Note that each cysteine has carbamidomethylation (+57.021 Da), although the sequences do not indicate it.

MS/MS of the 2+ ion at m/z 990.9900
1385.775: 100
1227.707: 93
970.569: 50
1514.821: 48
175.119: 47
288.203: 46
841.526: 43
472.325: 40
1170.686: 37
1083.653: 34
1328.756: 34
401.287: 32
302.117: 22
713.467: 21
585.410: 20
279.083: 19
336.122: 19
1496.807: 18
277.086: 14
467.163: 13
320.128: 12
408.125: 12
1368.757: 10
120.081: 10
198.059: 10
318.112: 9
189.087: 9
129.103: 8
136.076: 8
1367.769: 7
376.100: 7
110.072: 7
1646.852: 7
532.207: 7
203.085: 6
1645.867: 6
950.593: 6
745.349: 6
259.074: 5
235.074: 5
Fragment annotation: 175.119 is y1, 288.203 is y2, 401.287 is y3, 472.325 is y4, 585.410 is y5, 713.467 is y6, 841.526 is y7, 970.569 is y8, 1083.653 is y9, 1170.686 is y10, 1227.707 is y11, 1328.756 is y12, 1385.775 is y13, 1514.821 is y14, 1645.867 is y15, 189.087 is b2, 336.122 is b3, 467.163 is b4, 1367.769 is y13-H2O, 1368.757 is y13-NH3, 1496.807 is y14-H2O, 318.112 is b3-H2O, 532.207 is b5-CH4SO, 235.074 is int SM(ox), 279.083 is int M(ox)M, 408.125 is int M(ox)ME
Top candidate: TSM(ox)MEGTGSLEQQLAILR [weak]; TSMM(ox)EGTGSLEQQLAILR [weak]
The doubt is over which residue is modified.
From protein: Spectrin alpha chain isoform X1 (LOC118262349, A0A9R0DVP7); Residues: 2207-2224; Protein's organism: Spodoptera frugiperda

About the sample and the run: The study's record names Spodoptera frugiperda and Trichoplusia ni. Sample details: strain: Sf21; material: cells; extract: tryptic peptides, high pH reversed-phase prefractionated; method: MaxQuant Andromeda peak list, HCD FTMS. Proteins were proteolysed with trypsin. Fragment peaks have been charge-reduced to 1+ wherever their charge could be determined.